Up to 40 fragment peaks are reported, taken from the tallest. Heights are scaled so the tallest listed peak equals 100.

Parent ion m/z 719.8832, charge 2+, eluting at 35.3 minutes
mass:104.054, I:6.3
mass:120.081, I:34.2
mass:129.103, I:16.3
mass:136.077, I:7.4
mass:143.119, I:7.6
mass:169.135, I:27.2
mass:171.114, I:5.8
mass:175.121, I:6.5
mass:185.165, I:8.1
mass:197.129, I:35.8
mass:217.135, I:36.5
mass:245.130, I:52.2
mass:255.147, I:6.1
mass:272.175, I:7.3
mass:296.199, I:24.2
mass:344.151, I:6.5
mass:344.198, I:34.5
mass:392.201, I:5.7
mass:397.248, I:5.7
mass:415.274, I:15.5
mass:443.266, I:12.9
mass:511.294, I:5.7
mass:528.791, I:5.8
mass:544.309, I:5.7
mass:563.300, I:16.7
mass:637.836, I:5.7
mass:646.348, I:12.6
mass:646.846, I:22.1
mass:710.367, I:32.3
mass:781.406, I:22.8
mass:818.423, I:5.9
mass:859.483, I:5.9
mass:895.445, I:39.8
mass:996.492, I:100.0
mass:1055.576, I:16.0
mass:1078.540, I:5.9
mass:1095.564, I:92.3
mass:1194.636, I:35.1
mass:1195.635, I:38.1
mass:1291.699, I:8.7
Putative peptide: FPVVTNAFGSFPR (prob. 0.99)
Modified residues: none
Chemical formula: C69H99N17O17
Calculated monoisotopic mass: 1437.7405 Da
Explained intensity: 86%
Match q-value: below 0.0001
Residues whose order the peaks leave open: G9-F11
Fragment matches:
* 120.081 = Imm-F
* 169.135 = internal PV-CO
* 175.121 = y1
* 197.129 = internal PV
* 217.135 = a2
* 245.130 = b2
* 255.147 = y2-NH3
* 272.175 = y2
* 296.199 = internal PVV
* 344.198 = b3
* 397.248 = internal PVVT
* 415.274 = a4
* 443.266 = b4
* 511.294 = internal PVVTN
* 544.309 = b5
* 563.300 = y5
* 637.836 = y12-NH3++
* 646.348 = y12++
* 710.367 = y6
* 781.406 = y7
* 895.445 = y8
* 996.492 = y9
* 1078.540 = y10-NH3
* 1095.564 = y10
* 1194.636 = y11
* 1195.635 = y11 isotope
* 1291.699 = y12

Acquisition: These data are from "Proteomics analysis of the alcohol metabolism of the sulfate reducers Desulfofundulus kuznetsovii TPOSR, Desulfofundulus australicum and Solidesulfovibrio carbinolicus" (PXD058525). Recorded for this sample: material: cells; genotype: wild type; treatment: electron donor: ethanol; dose: 20 mM; medium: sulfate basal medium with cobalt and vitamin B12; time: mid-exponential phase. enzyme=trypsin. Data were collected with HCD fragmentation on Orbitrap Exploris 480.